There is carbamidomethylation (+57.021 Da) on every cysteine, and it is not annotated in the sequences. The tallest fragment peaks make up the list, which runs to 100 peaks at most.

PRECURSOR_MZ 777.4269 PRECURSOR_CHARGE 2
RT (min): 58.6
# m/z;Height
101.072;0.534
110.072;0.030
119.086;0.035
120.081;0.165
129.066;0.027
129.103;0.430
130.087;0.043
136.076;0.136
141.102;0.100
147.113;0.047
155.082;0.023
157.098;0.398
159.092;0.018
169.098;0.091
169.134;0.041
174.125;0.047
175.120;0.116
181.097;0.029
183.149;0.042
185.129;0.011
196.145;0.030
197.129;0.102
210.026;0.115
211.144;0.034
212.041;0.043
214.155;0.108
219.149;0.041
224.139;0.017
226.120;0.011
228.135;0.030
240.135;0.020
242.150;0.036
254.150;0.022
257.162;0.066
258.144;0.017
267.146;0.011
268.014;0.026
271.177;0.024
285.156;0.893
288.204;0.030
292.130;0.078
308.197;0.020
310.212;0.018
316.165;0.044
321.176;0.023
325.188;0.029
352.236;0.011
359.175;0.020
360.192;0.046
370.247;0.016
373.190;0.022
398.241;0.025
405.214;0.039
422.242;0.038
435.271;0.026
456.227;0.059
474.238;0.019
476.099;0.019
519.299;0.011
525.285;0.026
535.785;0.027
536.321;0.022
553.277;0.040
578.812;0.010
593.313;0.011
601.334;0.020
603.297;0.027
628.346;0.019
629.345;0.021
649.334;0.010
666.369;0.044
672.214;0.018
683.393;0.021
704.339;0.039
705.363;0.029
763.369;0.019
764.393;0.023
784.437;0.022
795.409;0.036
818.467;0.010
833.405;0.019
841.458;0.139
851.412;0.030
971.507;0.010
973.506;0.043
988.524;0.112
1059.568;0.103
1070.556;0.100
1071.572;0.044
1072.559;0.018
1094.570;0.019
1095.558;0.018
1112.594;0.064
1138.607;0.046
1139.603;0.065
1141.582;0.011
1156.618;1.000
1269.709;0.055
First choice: GVQIPAFGTFTFIR
Conf.: firm, 99%
Modifications: none
Elemental formula: C75H112N18O18
Calculated monoisotopic mass: 1552.8402 Da
Share of listed intensity explained: 70%
Bond coverage: 12 of 13
Taxon: Homo sapiens
Observed mass: 1552.839 Da
Order not fixed by the main ion series: G1-V2
Assignments: y1+ (175.12) | y2+ (288.20) | y3+ (435.27) | y4+ (536.32) | y5+ (683.39) | y6+ (784.44) | y7+ (841.46) | y8+ (988.52) | y9+ (1059.57) | y10+ (1156.62) | y10++ (578.81) | y11+ (1269.71) | b2+ (157.10) | b3+ (285.16) | b4+ (398.24) | y2-NH3+ (271.18) | y4-NH3+ (519.30) | y5-NH3+ (666.37) | y8-NH3+ (971.51) | y10-H2O+ (1138.61) | b3-H2O+ (267.15) | a2+ (129.10) | a3+ (257.16) | a4+ (370.25) | int. PA-CO (141.10) | int. PA (169.10) | int. IP-CO (183.15) | int. IP (211.14) | int. QI-CO (214.16) | int. VQ (228.14) | int. QI (242.15) | int. PAF (316.17) | int. PAFG (373.19) | int. PAFGT (474.24) | immonium Q (101.07) | immonium F (120.08) | y10-H2O+ 13C (1139.60)

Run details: The sample originates from Homo sapiens. Experimental condition: material: ejaculated spermatozoa. The digesting enzyme was trypsin. The method of fragmentation was HCD.